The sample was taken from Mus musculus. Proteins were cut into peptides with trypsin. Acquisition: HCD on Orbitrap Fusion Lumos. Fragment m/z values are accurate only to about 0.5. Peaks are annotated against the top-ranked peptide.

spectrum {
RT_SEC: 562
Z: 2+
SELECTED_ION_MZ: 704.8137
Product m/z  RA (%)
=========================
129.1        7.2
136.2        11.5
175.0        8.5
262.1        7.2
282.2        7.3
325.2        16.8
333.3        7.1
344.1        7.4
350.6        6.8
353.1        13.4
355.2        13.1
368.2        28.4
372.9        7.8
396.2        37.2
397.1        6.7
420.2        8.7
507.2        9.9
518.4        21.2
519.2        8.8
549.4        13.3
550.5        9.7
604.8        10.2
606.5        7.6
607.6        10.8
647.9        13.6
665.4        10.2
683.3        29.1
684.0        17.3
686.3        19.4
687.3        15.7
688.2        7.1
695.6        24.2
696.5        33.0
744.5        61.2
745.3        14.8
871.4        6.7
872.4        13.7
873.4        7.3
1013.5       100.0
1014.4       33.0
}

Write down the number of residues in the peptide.
Length: 13 residues.

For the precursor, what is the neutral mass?
1407.613 Da = 2 × (m/z − 1.00728).

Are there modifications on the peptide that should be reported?
Yes, record carbamylation on the N-terminus.

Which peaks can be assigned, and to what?
m/z 333.3: b7(2+)
m/z 368.2: a4
m/z 396.2: b4
m/z 397.1: b4+i
m/z 518.4: y4
m/z 519.2: y4+i
m/z 647.9: y12(2+)
m/z 665.4: b7
m/z 744.5: y6
m/z 745.3: y6+i
m/z 1013.5: y9
m/z 1014.4: y9+i

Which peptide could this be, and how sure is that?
{"[Carbamyl]-ASGHPGDPESQQR": 0.85, "something else": 0.15}

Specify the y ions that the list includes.
y4, y6, y9 and y12.

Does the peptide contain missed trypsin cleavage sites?
It has none.